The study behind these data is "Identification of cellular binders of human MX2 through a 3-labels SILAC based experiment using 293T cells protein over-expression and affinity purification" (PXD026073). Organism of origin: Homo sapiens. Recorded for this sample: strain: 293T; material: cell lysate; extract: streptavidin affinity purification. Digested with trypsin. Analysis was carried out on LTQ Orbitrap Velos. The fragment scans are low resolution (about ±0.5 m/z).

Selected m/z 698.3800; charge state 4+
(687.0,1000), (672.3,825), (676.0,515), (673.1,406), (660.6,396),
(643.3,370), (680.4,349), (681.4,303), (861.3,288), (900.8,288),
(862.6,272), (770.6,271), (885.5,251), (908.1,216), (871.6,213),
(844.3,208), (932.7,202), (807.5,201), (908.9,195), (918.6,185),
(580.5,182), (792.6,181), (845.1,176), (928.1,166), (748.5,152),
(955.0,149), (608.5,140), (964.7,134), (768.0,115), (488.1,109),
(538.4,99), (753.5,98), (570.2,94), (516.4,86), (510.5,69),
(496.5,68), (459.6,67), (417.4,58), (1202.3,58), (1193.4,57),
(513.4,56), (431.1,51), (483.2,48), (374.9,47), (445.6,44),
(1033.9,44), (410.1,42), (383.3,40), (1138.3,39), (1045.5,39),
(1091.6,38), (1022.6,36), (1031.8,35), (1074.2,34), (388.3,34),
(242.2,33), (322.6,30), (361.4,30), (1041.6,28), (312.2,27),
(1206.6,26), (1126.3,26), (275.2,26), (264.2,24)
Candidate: ISSHIPLIIQFFM(+57.02)LQTYGQQLQK
Probability: 70%
Fragment annotation: 861.3 -> b8; 748.5 -> b7; 955.0 -> b16-H2O(2+); 488.1 -> b9(2+); 538.4 -> b5; 516.4 -> y4; 1202.3 -> b20(2+); 374.9 -> b7(2+); 1138.3 -> b19(2+); 1045.5 -> b17(2+); 1074.2 -> b18(2+); 388.3 -> y3; 1206.6 -> y10; 275.2 -> y2